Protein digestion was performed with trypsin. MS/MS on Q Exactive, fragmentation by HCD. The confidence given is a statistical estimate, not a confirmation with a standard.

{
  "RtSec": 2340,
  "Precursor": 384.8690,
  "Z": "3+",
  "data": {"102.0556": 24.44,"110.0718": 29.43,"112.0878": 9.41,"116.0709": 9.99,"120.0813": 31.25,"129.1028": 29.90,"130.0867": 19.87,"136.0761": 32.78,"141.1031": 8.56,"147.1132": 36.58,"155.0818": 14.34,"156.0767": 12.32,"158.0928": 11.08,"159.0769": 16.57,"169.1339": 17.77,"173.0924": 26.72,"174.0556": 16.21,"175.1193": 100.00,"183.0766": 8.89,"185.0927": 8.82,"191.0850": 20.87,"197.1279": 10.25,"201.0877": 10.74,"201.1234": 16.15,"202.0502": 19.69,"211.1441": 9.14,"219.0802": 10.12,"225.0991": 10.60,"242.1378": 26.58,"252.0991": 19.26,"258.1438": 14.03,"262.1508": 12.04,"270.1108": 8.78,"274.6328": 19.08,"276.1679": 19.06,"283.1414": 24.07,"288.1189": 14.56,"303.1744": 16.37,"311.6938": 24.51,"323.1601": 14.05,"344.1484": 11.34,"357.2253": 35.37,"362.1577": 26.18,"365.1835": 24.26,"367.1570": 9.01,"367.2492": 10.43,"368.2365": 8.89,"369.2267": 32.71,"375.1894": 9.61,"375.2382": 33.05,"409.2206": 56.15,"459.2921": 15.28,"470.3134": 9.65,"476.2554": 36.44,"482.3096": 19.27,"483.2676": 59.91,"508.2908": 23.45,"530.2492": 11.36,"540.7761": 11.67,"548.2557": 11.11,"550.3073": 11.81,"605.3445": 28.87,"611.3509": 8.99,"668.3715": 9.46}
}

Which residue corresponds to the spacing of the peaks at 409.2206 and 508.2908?
A difference of 99.0702 is observed; it matches valine (V), residue mass 99.0684.

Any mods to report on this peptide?
The answer is no.

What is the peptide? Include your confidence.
{"SHHVSPVFSR": 0.99}

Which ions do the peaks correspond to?
110.0718: immonium H; 112.0878: immonium R-NH3; 120.0813: immonium F; 158.0928: y1-NH3; 175.1193: y1; 225.0991: b2; 262.1508: y2; 274.6328: b5²⁺; 303.1744: y5²⁺; 323.1601: b6²⁺; 344.1484: b3-H2O; 362.1577: b3; 409.2206: y3; 508.2908: y4; 530.2492: b5-H2O; 548.2557: b5; 605.3445: y5

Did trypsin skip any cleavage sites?
No missed sites.

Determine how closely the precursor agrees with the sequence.
The calculated value is m/z 384.8685, and the resulting error is +1.4 ppm.

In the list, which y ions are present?
y1, y2, y3, y4 and y5.